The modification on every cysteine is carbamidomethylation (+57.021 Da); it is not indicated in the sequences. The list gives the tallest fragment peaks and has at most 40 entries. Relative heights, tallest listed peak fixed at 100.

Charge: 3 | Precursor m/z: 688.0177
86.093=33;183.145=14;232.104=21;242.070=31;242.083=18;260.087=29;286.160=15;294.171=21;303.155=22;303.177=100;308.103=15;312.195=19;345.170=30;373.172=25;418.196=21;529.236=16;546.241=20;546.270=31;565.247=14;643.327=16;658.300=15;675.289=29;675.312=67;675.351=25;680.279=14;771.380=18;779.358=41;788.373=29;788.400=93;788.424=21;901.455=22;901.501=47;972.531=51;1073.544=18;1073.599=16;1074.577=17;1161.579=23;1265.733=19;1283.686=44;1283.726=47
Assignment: DSGLFCVPLTALLEQDQR - firm, 99%
Molecular formula: C89H144N24O30S; Theoretical neutral mass: 2061.0201 Da; Matched intensity: 41%; Bond coverage: 10 of 17; Protein's organism: Homo sapiens; Neutral mass: 2061.031 Da; Residues the ladder does not order: D1-G3, F5-C6, P8-L9, T10-A11, Q15-D16, Q17-R18
Annotated peaks: 303.177 = y2 | 546.270 = y4 | 675.312 = y5 | 788.400 = y6 | 1073.544 = y9 | 1283.686 = y11 | 260.087 = b3 | 373.172 = b4 | 680.279 = b6 | 1161.579 = b11 | 529.236 = y4-NH3 | 312.195 = internal-PLT

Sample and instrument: Source organism: Homo sapiens. Experimental condition: strain: TIG-120; material: dermal fibroblast cells. The digesting enzyme was trypsin. Acquired on TripleTOF 5600.